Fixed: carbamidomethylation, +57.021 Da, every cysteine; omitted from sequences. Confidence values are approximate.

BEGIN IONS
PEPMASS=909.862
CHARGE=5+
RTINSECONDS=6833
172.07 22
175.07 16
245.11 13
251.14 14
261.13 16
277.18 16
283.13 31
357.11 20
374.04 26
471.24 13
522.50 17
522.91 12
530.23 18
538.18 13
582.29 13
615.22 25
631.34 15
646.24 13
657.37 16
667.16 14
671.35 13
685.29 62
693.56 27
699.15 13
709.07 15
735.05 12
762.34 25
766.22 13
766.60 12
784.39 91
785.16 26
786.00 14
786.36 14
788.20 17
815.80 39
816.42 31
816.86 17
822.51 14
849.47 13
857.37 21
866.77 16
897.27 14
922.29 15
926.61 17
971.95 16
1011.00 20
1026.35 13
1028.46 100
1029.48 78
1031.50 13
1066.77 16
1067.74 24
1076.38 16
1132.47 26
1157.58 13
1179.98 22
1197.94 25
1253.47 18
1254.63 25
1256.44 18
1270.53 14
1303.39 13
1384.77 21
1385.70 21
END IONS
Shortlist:
* LHTDAFVPGQPFELQFLVLENEYQVFVNNKPICQFAHR	high, 90%
Modified residues: only the fixed ones | Chemical formula: C211H310N54O57S | Matched intensity: 38% | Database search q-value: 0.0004 | Observed mass: 4544.274 Da | Order not fixed by the main ion series: L1-H2, T3-A5, P8-P11, F12-L17, V18-E22, Y23-V25, F26-V27, N29-K30, P31-Q34, F35-H37
Assigned peaks: {"y1": 175.07, "b2": 251.14, "y4": 530.23, "b5": 538.18, "b11^2": 582.29, "b6": 685.29, "b7": 784.39, "y13^2": 815.80, "y16^2": 1011.00, "y8": 1028.46, "y8+i": 1029.48, "y10": 1270.53, "y21^2": 1303.39, "y11": 1384.77, "y11+i": 1385.70}

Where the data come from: Proteolysis was carried out with trypsin. Fragmentation technique: HCD. The fragment scans are low resolution (about ±0.5 m/z).